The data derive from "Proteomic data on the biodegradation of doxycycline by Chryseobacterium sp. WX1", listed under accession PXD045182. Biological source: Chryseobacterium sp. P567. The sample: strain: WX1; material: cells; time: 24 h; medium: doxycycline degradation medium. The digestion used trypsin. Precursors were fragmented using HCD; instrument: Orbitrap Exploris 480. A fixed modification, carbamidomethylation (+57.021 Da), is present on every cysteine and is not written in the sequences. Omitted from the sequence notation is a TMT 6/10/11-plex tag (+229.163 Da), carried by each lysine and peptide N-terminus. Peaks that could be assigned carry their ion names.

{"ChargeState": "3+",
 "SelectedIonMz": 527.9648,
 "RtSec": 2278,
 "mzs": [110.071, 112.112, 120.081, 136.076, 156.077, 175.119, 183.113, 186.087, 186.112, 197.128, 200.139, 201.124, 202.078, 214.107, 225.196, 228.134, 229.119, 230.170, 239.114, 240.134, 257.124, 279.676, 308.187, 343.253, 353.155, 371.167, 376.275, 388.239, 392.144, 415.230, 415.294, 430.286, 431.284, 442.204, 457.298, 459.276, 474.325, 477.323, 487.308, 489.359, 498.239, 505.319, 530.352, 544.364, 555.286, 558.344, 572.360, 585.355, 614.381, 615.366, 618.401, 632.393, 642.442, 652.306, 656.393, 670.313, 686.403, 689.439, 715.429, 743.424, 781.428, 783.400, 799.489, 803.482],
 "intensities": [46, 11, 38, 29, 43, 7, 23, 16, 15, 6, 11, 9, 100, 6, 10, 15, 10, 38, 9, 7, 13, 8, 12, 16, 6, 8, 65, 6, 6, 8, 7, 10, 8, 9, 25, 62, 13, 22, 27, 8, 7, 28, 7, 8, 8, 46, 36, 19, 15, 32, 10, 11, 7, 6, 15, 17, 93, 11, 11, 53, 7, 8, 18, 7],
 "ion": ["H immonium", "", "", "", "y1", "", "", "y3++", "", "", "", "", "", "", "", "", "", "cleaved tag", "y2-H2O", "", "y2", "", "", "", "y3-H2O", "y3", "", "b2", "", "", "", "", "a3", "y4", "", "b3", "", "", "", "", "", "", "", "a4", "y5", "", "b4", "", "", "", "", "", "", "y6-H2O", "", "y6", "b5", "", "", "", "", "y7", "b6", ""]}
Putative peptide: TGAINIIDLANTH - confident
Modified residues: only the fixed ones
Mass error: +0.0 ppm
Backbone bonds with an ion: 11 of 12